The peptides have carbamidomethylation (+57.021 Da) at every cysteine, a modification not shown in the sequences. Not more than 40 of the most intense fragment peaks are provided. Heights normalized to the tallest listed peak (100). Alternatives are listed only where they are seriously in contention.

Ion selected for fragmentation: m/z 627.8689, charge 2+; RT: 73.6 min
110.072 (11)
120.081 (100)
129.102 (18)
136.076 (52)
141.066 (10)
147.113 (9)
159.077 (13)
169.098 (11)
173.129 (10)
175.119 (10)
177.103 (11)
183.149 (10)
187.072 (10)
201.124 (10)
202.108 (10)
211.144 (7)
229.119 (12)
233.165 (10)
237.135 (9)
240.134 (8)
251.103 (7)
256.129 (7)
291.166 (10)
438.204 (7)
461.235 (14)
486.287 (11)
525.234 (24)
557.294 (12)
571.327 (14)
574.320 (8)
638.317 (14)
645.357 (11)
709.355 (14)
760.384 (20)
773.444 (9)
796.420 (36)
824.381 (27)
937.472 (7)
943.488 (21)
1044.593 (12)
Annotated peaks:
- 129.102: y1-H2O
- 571.327: y11++
- 1044.593: y10
- 183.149: a2
- 773.444: y7
- 147.113: y1
- 211.144: b2
What it could be:
1. LPSAIVDAVLEK (confidence 0.90)
Mods: none; Formula: C57H99N13O18; Precursor error: +0.1 ppm; Share of listed intensity explained: 12%; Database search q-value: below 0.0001; Protein's organism: Ectocarpus siliculosus; Residues the ladder does not order: S3-I5, V6-E11
Probable co-eluting peptide: KDDVVAPAFLDALSM[+15.9949]GSK, 3+, precursor 627.32. Ions: y3 291.166, y4 438.204, y5 525.234, b5 557.294, y6 638.317, y7 709.355, b8 796.420, y8 824.381, y9 937.472, b9 943.488

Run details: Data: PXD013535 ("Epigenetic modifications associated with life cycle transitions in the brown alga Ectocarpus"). This sample is of Ectocarpus siliculosus origin. Sample details: strain: Ec32; material: histones from isolated nuclei; extract: acid-extracted histones, SDS-PAGE gel band, protease digest. Proteolytic enzyme: trypsin. Acquired on Q Exactive HF-X with HCD.